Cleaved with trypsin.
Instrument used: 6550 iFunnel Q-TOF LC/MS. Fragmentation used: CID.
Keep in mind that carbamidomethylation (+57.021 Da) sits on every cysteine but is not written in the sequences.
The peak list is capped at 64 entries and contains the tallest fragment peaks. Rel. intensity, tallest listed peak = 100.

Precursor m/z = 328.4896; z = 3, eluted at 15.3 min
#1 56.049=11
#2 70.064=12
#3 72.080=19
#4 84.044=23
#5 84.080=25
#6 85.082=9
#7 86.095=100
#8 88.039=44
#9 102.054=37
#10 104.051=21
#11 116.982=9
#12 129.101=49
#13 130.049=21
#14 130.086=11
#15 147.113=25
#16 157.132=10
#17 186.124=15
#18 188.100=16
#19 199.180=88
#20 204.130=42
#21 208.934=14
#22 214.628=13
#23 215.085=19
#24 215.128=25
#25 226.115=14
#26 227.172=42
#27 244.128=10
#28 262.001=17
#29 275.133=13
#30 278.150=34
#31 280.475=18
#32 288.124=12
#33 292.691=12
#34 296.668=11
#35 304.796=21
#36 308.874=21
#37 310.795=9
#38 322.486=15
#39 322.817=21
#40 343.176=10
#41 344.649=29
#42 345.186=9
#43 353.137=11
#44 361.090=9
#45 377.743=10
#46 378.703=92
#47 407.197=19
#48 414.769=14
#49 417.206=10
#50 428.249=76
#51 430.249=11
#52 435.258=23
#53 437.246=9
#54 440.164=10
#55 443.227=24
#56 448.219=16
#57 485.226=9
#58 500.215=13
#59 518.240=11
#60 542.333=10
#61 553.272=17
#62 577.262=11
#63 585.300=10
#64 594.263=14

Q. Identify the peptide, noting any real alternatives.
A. {"DKFGEEMK": "high"}

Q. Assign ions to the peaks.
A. [(84.044, "imm(E-18)"), (84.080, "imm(K-17)"), (88.039, "a1"), (102.054, "imm(E)"), (104.051, "imm(M)"), (129.101, "y1-18"), (130.086, "y1-17"), (147.113, "y1"), (226.115, "b2-18"), (244.128, "b2"), (278.150, "y2"), (288.124, "y5-18^2"), (322.486, "precursor-18^3"), (322.817, "precursor-17^3"), (344.649, "b6-18^2"), (407.197, "y3"), (448.219, "b4"), (577.262, "b5")]